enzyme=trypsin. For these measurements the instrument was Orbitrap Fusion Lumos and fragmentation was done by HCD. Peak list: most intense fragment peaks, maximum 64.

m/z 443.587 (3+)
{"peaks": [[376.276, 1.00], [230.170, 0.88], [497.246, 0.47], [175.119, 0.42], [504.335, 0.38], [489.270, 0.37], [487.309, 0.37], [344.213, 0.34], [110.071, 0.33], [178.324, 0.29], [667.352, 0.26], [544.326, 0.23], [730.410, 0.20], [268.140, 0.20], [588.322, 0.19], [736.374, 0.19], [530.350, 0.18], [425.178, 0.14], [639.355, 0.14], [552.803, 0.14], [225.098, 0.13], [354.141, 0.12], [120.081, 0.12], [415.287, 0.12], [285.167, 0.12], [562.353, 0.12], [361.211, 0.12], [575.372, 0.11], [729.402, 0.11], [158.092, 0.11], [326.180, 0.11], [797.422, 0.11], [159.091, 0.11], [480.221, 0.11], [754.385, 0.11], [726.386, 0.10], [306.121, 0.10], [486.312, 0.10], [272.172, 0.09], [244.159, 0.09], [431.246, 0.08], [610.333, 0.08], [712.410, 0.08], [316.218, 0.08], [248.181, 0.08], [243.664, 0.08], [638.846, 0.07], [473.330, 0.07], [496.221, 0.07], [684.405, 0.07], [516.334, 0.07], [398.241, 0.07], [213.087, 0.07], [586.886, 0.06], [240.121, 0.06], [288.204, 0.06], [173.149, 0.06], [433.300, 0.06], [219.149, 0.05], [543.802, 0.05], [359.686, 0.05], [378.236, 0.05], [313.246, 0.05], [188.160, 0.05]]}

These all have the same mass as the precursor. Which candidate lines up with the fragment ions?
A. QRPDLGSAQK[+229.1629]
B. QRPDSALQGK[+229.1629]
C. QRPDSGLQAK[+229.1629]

It is A, QRPDLGSAQK[+229.1629]. Tally of matched b and y ions: 8 for A, 4 for B and 5 for C.

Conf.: high
What each peak is:
- 230.170: whole tag
- 240.121: b4-H2O 2+
- 244.159: y2-NH3 2+
- 268.140: b2-NH3
- 285.167: b2
- 376.276: y1
- 480.221: b4-NH3
- 487.309: y2-NH3
- 497.246: b4
- 504.335: y2
- 575.372: y3
- 610.333: b5
- 639.355: a6
- 667.352: b6
- 726.386: a7
- 736.374: b7-H2O
- 754.385: b7